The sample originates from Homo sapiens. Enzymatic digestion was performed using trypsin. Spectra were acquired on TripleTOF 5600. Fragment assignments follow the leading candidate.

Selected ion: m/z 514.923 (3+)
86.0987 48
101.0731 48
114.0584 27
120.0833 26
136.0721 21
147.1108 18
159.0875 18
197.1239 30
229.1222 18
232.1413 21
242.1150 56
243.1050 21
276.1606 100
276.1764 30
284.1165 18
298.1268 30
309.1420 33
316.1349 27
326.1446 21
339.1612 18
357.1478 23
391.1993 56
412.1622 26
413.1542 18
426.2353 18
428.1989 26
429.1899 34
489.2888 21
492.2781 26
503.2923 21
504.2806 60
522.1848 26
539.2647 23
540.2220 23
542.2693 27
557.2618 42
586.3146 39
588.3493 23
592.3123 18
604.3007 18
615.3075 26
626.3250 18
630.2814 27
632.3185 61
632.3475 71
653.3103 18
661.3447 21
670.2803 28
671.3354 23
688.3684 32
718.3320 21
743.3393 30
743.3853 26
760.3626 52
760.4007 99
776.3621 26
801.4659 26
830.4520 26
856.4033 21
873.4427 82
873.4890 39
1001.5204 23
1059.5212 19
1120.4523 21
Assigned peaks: y3 (391.20), y4 (504.28), y5 (632.35), y6 (760.40), y7 (873.49), b2 (242.12), b3 (428.20), y5-NH3 (615.31), y6-NH3 (743.39), y8-H2O++ (492.28), int(QWN) (429.19), immonium L/I (86.10), immonium Q (101.07)
Interpretation: (+42.01)-AQWNQLQQLDTR
Confidence: firm, 99%
PTMs: acetylation on the N-terminus | Theoretical neutral mass: 1541.7587 Da | Explained intensity: 30% | Cleavages seen: 7 of 11 | Protein: Signal transducer and activator of transcription 3 (STAT3, P40763) | Neutral mass: 1541.747 Da